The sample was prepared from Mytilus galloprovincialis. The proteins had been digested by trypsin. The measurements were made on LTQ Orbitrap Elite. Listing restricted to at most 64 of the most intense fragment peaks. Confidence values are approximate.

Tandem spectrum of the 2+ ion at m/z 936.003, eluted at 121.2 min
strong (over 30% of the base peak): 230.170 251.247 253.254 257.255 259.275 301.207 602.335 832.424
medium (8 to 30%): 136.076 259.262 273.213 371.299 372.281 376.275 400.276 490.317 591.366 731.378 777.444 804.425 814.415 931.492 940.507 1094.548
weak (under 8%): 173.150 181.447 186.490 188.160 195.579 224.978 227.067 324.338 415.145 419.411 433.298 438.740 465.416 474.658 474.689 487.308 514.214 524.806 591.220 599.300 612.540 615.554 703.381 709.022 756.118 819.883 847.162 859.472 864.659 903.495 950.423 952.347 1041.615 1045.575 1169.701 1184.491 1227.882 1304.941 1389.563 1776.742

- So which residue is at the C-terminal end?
  Residue: lysine (K).

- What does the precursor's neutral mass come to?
  1869.991 Da, i.e. (m/z − 1.00728) × 2.

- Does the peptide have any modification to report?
  Affirmative: a TMT 6/10/11-plex tag on the N-terminus and a TMT 6/10/11-plex tag on K13.

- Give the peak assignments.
  376.275  y1
433.298  y2
490.317  y3
591.366  y4
777.444  y5
940.507  y6
301.207  b1
400.276  b2
487.308  b3
602.335  b4
731.378  b5
832.424  b6
931.492  b7
1094.548  b8
814.415  b6-H2O
273.213  a1
372.281  a2
703.381  a5
804.425  a6
903.495  a7
136.076  immonium Y
230.170  whole tag

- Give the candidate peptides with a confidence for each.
  * [TMT6plex]-AVSDETVYWTGGK[TMT6plex] - confident, 99%